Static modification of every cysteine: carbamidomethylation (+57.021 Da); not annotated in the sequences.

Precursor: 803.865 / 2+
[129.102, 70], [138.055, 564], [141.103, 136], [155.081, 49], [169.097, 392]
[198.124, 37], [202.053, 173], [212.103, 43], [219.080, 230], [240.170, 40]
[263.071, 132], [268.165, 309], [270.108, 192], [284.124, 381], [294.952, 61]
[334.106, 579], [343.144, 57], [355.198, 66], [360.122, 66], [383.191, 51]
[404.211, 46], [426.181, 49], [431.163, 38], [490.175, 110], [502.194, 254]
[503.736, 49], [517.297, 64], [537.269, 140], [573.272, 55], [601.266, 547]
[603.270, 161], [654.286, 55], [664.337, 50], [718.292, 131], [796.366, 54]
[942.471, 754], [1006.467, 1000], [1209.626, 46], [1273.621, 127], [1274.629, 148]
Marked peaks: 129.102 is y1-H2O | 155.081 is b2-CH4SO | 219.080 is b2 | 268.165 is int PAV | 270.108 is b3-CH4SO | 284.124 is int DPA | 334.106 is b3 | 343.144 is int PNM | 360.122 is int M[Oxidation]DP | 383.191 is int DPAV | 404.211 is y4 | 431.163 is b4 | 490.175 is int PNMM[Oxidation] | 502.194 is b5 | 503.736 is y9++ | 517.297 is y5 | 537.269 is b6-CH4SO | 573.272 is a6 | 601.266 is b6 | 664.337 is y6 | 718.292 is int PNMM[Oxidation]ID | 942.471 is y9-CH4SO | 1006.467 is y9 | 1209.626 is y12-CH4SO | 1273.621 is y12 | 1274.629 is y12 M+1
Candidates, best first:
1. AM[Oxidation]DPAVPNMM[Oxidation]IDAAK [85%]
2. AM[Oxidation]DPAVPNM[Oxidation]MIDAAK [10%]
PTMs: oxidation on M2 and oxidation on M10
Molecular formula: C66H111N17O23S3
Calculated mass: 1605.7201 Da
Bonds covered: 8 of 14
Organism: Homo sapiens

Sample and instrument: Species sampled: Homo sapiens. The protein sample was treated with trypsin for digestion. Spectra from Q Exactive, fragmentation method HCD.